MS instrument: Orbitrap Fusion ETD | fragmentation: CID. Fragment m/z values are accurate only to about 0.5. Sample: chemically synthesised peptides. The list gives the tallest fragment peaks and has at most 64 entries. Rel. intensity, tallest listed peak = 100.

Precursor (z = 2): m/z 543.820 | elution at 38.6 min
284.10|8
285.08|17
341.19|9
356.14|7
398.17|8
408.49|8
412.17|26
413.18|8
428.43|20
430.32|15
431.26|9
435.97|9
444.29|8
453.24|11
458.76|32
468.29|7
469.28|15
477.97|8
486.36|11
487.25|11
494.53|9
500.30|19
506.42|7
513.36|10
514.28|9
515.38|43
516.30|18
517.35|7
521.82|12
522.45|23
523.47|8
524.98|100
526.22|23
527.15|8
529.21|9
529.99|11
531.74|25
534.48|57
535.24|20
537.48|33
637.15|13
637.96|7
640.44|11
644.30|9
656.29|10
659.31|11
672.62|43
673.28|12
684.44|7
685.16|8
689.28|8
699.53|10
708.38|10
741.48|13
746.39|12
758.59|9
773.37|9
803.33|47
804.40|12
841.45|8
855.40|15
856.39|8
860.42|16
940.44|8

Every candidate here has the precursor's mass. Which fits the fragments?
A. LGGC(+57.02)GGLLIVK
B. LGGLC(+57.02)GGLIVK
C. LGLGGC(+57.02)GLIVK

Answer: C, LGLGGC(+57.02)GLIVK. The number of matched b and y ions is 6 for A, 8 for B and 11 for C.

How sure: secure, 99%
Labelled peaks:
284.10	b3
341.19	b4
398.17	b5
458.76	y9(2+)
529.21	y5
534.48	parent-H2O(2+)
689.28	y6
746.39	y7
803.33	y8
804.40	y8 M+1
841.45	b9
940.44	b10